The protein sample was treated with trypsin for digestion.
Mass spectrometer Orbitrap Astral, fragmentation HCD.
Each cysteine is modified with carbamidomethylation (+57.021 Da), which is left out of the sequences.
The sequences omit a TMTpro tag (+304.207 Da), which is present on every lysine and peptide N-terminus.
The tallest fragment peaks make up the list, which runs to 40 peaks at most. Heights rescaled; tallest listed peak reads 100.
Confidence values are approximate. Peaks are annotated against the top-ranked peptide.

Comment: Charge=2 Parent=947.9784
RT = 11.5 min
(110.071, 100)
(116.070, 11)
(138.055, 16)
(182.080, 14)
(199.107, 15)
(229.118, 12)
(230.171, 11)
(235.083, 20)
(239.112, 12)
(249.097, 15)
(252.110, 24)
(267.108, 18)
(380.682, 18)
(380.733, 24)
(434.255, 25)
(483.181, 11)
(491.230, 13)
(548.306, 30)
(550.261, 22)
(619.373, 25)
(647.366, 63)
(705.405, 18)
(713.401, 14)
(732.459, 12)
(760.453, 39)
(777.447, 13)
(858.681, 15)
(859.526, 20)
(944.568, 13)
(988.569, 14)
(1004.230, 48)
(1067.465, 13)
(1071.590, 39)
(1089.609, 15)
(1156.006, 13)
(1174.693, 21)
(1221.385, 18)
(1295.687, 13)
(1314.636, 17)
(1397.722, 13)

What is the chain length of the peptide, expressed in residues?
13 residues.

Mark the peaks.
m/z 182.08: y1
m/z 434.26: b1
m/z 548.31: b2
m/z 647.37: b3
m/z 760.45: b4
m/z 859.53: b5
m/z 988.57: b6
m/z 1089.61: b7
m/z 1071.59: b7-18
m/z 619.37: a3
m/z 732.46: a4
m/z 229.12: internal VE
m/z 239.11: internal HE-28
m/z 249.10: internal HE-18
m/z 252.11: internal NH
m/z 267.11: internal HE
m/z 110.07: immonium H

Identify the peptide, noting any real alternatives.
{"ENVLVETLNHEMY": 0.99}

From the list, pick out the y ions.
y1.